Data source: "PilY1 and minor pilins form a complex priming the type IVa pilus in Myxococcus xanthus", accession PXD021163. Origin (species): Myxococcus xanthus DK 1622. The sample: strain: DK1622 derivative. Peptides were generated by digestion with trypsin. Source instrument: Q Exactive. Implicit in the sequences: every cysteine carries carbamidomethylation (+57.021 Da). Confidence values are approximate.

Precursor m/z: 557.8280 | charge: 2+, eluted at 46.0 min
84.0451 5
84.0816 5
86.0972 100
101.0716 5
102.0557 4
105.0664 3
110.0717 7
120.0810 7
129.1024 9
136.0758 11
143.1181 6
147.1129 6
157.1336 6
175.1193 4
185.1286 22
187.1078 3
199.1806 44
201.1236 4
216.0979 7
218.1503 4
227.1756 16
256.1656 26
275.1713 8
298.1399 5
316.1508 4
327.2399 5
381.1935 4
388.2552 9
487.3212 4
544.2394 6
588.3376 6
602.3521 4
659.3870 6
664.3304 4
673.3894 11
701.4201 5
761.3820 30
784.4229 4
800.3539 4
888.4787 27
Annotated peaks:
84.0451: imm. Q-NH3
84.0816: imm. K-NH3
86.0972: imm. L/I
101.0716: imm. Q
129.1024: y1-H2O
147.1129: y1
199.1806: a2
201.1236: y2-NH3
216.0979: SQ internal
218.1503: y2
227.1756: b2
275.1713: y3
388.2552: y4
487.3212: y5
602.3521: y6
673.3894: y7
784.4229: y8-NH3
888.4787: y9
Candidates, best first:
1. LLSQADVLGAK (firm, 99%)
Modifications: none | Chemical formula: C49H87N13O16 | Calculated mass: 1113.6394 Da | Precursor error: +1.9 ppm | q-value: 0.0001 | Observed mass: 1113.641 Da